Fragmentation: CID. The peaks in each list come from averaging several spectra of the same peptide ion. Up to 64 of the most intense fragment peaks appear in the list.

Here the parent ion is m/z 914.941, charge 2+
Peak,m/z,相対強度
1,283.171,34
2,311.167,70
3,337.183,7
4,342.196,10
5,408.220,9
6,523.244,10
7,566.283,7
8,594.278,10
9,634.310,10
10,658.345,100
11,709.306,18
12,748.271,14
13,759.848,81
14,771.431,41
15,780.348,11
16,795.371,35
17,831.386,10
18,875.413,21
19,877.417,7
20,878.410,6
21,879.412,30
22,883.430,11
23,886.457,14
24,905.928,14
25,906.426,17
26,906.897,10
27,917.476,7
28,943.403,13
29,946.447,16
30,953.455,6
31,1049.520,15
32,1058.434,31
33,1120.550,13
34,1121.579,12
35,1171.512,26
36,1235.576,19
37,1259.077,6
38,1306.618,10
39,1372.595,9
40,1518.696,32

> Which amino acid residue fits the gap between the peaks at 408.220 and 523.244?
The spacing comes out at 115.024. That corresponds to aspartate (D), residue mass 115.027.

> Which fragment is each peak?
658.345  y5+
771.431  y6+
886.457  y7+
1049.520  y8+
1120.550  y9+
1235.576  y10+
1306.618  y11+
1518.696  y13+
759.848  y13++
795.371  y14++
879.412  y16++
311.167  b4+
408.220  b5+
523.244  b6+
594.278  b7+
709.306  b8+
780.348  b9+
943.403  b10+
1058.434  b11+
1171.512  b12+
283.171  a4+
566.283  a7+
905.928  precursor-H2O++
906.426  precursor-NH3++
337.183  internal PAAP

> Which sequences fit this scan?
1) APAAPDADAYDIPWVEK (prob. 99%)

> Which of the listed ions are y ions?
y5, y6, y7, y8, y9, y10, y11, y13, y14 and y16.